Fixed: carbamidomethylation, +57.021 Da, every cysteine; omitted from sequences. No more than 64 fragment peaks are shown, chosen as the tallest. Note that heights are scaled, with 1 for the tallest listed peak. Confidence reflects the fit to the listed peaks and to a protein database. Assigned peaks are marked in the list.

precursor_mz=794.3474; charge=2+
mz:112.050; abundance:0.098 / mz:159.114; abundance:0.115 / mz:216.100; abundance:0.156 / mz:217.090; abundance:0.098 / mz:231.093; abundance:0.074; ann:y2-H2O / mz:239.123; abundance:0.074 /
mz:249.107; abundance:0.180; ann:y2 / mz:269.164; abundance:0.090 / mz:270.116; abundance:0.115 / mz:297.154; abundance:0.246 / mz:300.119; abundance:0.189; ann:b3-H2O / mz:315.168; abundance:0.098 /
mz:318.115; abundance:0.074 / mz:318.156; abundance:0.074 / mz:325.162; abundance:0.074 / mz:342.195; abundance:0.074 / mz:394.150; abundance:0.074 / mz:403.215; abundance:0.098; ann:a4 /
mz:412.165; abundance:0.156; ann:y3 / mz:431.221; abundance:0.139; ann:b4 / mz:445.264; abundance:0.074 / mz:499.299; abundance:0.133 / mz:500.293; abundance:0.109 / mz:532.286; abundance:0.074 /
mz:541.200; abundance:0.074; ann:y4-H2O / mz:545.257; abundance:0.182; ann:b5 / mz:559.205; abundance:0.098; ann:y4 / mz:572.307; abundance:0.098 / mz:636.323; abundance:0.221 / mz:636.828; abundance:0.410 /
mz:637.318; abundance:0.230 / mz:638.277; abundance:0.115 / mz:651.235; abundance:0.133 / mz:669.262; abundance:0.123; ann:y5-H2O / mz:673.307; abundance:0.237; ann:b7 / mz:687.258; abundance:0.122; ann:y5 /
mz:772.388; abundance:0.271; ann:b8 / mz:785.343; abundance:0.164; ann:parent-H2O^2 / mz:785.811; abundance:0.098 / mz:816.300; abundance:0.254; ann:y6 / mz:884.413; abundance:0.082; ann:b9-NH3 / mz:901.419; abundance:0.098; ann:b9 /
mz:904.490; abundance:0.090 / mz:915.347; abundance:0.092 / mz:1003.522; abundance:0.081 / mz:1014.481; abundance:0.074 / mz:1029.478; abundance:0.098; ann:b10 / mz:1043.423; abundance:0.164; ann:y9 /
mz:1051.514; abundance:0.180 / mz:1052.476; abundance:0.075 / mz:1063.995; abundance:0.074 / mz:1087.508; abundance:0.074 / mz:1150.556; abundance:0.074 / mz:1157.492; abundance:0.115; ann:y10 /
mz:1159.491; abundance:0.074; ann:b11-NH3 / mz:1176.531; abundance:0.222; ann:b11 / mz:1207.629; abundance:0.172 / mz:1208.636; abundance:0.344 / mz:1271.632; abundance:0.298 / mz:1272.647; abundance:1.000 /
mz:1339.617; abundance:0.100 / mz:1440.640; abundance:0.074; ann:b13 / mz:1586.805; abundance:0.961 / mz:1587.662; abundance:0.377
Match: DTTLNGAVEQM[+15.9949]YTE - confident
Modifications: oxidation on M11
Formula: C65H102N16O28S
Calculated mass: 1586.6770 Da
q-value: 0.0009
Observed mass: 1586.680 Da
Peptide ends: one end was not made by the enzyme

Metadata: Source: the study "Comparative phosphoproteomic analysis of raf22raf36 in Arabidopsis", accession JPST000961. The material is from Arabidopsis thaliana. Peptides were produced with trypsin as the protease. The experiment used TripleTOF 5600 as its mass spectrometer.